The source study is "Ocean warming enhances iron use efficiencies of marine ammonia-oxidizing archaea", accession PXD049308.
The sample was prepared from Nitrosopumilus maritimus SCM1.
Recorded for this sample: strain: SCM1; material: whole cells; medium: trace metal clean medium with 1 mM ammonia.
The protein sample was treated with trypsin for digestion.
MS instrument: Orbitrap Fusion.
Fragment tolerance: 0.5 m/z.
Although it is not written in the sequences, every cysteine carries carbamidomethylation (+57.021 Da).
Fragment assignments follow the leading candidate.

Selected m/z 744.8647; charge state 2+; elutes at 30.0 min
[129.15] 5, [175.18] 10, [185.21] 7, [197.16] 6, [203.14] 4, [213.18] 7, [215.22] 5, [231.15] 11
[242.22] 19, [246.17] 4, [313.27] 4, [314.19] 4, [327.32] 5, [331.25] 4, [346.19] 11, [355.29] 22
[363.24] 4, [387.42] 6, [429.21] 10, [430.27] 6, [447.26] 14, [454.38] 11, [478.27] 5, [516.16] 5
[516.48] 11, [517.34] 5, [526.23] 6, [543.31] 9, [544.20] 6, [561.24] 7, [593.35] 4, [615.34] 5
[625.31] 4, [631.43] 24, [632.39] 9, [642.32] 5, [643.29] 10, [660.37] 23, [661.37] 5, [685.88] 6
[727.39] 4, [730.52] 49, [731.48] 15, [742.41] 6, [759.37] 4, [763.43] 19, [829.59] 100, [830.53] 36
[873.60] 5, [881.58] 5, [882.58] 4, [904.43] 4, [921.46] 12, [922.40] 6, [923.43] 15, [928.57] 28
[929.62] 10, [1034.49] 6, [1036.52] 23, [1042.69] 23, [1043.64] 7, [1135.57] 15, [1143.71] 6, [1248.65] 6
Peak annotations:
y7 829.59
y6 730.52
y7 M+1 830.53
y8 928.57
y5 631.43
b6 660.37
y9 1042.69
y6 M+1 731.48
b4 447.26
b3 346.19
y4 516.48
b2 231.15
y1 175.18
y8 M+1 929.62
b6-NH3 643.29
b4-H2O 429.21
y5 M+1 632.39
b5-H2O 543.31
y9 M+1 1043.64
b2-H2O 213.18
b5 561.24
y10 1143.71
y3 387.42
b7-NH3 742.41
y4 M+1 517.34
b6-H2O 642.32
b6 M+1 661.37
b7 759.37
a2 203.14
ID: DDDTNVVVDEVIR
Est. probability: 99%
Calculated monoisotopic mass: 1487.7104 Da
Precursor mass error: +3.0 ppm
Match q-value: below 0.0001
Precursor neutral mass: 1487.715 Da
Order not shown by the fragments: V11-I12